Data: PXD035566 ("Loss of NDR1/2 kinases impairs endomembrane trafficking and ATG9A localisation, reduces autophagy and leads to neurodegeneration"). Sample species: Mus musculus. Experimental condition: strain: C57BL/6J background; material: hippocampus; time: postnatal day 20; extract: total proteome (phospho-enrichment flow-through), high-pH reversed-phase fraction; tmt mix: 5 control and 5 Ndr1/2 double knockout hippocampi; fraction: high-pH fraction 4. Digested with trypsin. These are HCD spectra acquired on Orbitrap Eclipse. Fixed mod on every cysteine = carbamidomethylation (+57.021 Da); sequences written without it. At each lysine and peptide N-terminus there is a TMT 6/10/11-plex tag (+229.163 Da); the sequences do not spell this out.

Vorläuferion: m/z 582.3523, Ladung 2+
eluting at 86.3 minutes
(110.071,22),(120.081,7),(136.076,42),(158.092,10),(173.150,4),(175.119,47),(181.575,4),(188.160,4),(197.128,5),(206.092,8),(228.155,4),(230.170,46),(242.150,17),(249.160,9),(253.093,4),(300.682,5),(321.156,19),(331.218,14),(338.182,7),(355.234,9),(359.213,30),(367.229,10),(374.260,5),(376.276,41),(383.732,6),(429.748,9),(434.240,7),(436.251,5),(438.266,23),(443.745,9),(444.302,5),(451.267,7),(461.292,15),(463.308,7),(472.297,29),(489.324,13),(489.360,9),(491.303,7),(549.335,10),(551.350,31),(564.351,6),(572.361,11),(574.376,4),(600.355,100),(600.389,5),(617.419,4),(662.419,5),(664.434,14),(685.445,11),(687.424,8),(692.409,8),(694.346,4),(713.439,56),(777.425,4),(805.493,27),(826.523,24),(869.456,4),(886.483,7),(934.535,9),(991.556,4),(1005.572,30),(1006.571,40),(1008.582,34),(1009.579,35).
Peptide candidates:
- ELQILYR (99%)
Backbone bonds with an ion: 6 of 6
Protein: Kv channel-interacting protein 4 (Kcnip4, Q6PHZ8)
Residues: 86-92
Organism: Mus musculus
Neutral mass: 1162.690 Da
Order taken from the database: none
Fragment annotation:
(110.071,22) ?,(120.081,7) ?,(136.076,42) Imm-Y,(158.092,10) y1-NH3,(173.150,4) ?,(175.119,47) y1,(181.575,4) ?,(188.160,4) ?,(197.128,5) ?,(206.092,8) ?,(228.155,4) ?,(230.170,46) whole tag,(242.150,17) internal-LQ,(249.160,9) ?,(253.093,4) ?,(300.682,5) ?,(321.156,19) y2-NH3,(331.218,14) a1,(338.182,7) y2,(355.234,9) internal-LQI,(359.213,30) b1,(367.229,10) ?,(374.260,5) ?,(376.276,41) ?,(383.732,6) ?,(429.748,9) ?,(434.240,7) y3-NH3,(436.251,5) ?,(438.266,23) ?,(443.745,9) ?,(444.302,5) a2,(451.267,7) y3,(461.292,15) ?,(463.308,7) ?,(472.297,29) b2,(489.324,13) ?,(489.360,9) ?,(491.303,7) ?,(549.335,10) ?,(551.350,31) ?,(564.351,6) y4,(572.361,11) a3,(574.376,4) ?,(600.355,100) b3,(600.389,5) ?,(617.419,4) ?,(662.419,5) ?,(664.434,14) ?,(685.445,11) a4,(687.424,8) ?,(692.409,8) y5,(694.346,4) ?,(713.439,56) b4,(777.425,4) ?,(805.493,27) y6,(826.523,24) b5,(869.456,4) ?,(886.483,7) ?,(934.535,9) ?,(991.556,4) ?,(1005.572,30) ?,(1006.571,40) ?,(1008.582,34) ?,(1009.579,35) ?.